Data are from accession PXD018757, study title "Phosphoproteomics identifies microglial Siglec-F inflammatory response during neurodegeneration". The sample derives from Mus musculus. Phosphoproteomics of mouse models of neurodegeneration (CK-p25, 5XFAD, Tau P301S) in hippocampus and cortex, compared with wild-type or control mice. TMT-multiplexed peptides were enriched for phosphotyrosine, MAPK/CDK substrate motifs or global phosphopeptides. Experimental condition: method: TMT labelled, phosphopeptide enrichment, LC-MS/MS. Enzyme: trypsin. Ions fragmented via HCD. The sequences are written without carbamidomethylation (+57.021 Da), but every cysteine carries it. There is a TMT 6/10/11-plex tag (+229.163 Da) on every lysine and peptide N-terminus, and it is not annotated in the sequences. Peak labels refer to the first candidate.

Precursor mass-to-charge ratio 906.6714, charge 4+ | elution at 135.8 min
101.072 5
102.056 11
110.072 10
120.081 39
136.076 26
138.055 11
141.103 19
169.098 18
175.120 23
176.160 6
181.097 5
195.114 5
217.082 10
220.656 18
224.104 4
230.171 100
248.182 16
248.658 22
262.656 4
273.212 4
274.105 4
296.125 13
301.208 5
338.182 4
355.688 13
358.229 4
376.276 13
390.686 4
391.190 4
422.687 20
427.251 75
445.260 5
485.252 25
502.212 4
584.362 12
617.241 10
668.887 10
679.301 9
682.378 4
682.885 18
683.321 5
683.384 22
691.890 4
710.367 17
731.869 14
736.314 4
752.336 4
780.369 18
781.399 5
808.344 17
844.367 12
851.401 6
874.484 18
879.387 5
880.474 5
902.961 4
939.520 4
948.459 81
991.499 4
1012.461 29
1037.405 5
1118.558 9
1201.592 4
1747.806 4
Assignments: 175.120 y1, 338.182 y2, 485.252 y3, 844.367 y6, 422.687 y6++, 1012.461 y8, 301.208 b1, 358.229 b2, 679.301 b5, 808.344 b6, 879.387 b7, 731.869 b10++, 780.369 y6-CH4SO, 390.686 y6-CH4SO++, 851.401 y7-CH4SO, 948.459 y8-CH4SO, 1118.558 y10-CH4SO, 427.251 b3-H3PO4, 710.367 b6-H3PO4, 781.399 b7-H3PO4, 682.885 b10-H3PO4++, 273.212 a1, 274.105 internal SEG, 502.212 internal PPFC, 584.362 internal PEK, 617.241 internal PPFCD, 102.056 E immonium, 120.081 F immonium, 136.076 Y immonium, 230.171 whole tag, 391.190 y6-CH4SO++ isotope, 683.384 b10-H3PO4++ isotope
Peptide: AGS[Phospho]PGEAPEKPPFCDFSEGLPAPM[Oxidation]DFYR, very likely, 90%
PTMs: phosphorylation on S3 and oxidation on M24; Chemical formula: C154[13C]8H238N35[15N]2O51PS2; Theoretical neutral mass: 3622.6556 Da; Precursor mass error: +0.3 ppm; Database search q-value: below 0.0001; Protein: Pleckstrin homology domain-containing family M member 2 (Plekhm2, Q80TQ5); Location: 421-448; Protein's organism: Mus musculus; Measured neutral mass: 3622.656 Da; Residues the ladder does not order: S3-G5, P8-K10, P11-L20, P21-A22, P23-D25